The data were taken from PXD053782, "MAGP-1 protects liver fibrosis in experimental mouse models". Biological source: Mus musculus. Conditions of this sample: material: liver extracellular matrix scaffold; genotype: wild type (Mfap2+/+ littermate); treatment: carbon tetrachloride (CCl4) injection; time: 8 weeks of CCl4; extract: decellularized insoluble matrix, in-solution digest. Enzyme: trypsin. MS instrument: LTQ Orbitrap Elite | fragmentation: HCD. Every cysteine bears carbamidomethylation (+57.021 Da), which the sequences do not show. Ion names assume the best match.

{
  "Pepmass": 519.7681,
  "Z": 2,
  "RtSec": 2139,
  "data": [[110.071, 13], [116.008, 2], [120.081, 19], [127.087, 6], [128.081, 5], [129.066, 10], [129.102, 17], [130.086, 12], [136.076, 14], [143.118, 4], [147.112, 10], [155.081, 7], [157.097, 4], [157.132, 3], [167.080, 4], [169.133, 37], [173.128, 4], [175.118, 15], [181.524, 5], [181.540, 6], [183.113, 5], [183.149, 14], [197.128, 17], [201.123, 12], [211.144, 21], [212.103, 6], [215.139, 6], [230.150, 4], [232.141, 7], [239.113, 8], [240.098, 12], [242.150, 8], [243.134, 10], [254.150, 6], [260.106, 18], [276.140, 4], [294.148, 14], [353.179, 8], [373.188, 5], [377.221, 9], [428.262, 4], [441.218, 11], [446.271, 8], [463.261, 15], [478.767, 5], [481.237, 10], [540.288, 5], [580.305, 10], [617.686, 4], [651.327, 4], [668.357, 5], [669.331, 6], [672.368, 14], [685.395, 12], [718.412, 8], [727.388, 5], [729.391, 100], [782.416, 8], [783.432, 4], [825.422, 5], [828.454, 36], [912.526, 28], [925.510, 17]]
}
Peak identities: imm. F 120.08; y1-H2O 129.10; y1-NH3 130.09; y1 147.11; y2-CH4SO 230.15; b2-H2O 239.11; b2-NH3 240.10; y2-H2O 276.14; y2 294.15; b3-NH3 353.18; y3-CH4SO 377.22; y3 441.22; b4-H2O 481.24; y4 540.29; b5-H2O 580.31; y5-H2O 651.33; y5 669.33; y6-CH4SO 718.41; b6-H2O 727.39; y6 782.42
Peptide: QQLEVFM[Oxidation]K, probability 0.99
PTMs: oxidation on M7
Formula: C46H75N11O14S
Calculated mass: 1037.5216 Da
Precursor error: +0.1 ppm
Intensity explained: 26%
Bond coverage: 6 of 7
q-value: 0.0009
Observed mass: 1037.522 Da
Order taken from the database: none